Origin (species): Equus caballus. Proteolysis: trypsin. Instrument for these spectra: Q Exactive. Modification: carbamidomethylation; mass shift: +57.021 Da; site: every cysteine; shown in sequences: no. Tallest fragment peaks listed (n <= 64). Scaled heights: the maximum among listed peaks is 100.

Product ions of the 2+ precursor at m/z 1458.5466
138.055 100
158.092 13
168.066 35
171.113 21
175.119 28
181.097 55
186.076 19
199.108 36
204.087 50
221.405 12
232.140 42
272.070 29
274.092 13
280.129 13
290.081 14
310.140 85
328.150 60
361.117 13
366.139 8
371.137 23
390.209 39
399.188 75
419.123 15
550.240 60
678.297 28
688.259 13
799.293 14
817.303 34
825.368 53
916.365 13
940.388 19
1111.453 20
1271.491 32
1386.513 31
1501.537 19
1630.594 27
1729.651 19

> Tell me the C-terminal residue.
That is arginine (R).

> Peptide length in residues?
Peptide length = 25 residues.

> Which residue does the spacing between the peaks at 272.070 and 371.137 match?
The interval measures 99.067 and matches valine (V), residue mass 99.068.

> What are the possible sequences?
(-17.03)-QCVPTEACEEVEDDCGNDFQCGTGR
Probability: 0.99

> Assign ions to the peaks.
310.14 (internal-PTE-H2O), 399.19 (internal-PTEA), 550.24 (y5), 328.15 (internal-PTE), 181.10 (internal-PT-H2O), 825.37 (y7), 232.14 (y2), 390.21 (y4), 199.11 (internal-PT), 1271.49 (y11), 1386.51 (y12), 272.07 (b2), 175.12 (y1), 678.30 (y6), 1630.59 (y14), 371.14 (b3), 171.11 (internal-PT-CO), 1111.45 (y10), 1729.65 (y15), 940.39 (y8), 1501.54 (y13), 419.12 (internal-CEE), 290.08 (internal-CE), 688.26 (internal-PTEACE), 158.09 (y1-NH3), 361.12 (internal-EAC)

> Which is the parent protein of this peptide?
Complement component C9 (C9, P48770), residues 87 to 111.

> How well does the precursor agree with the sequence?
m/z calculated: 1458.5442. Resulting error: +1.6 ppm.

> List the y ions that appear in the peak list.
y1, y2, y4, y5, y6, y7, y8, y10, y11, y12, y13, y14 and y15.